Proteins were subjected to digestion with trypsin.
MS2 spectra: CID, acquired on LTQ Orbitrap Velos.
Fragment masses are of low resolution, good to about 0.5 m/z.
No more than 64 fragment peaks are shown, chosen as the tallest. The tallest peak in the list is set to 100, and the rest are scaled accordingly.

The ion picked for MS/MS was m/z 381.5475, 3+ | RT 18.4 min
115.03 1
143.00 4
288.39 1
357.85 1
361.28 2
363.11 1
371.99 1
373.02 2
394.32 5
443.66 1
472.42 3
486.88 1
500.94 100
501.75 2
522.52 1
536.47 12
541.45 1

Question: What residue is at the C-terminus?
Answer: R, arginine.

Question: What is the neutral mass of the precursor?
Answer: 1141.621 Da, i.e. (m/z − 1.00728) × 3.

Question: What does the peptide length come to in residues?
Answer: Number of residues: 11.

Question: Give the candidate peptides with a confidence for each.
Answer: AAGGVVEEVRR (prob. 99%)

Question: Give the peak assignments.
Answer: 143.00 -> b2; 394.32 -> y6(2+); 472.42 -> y8(2+); 500.94 -> y9(2+); 536.47 -> y10(2+)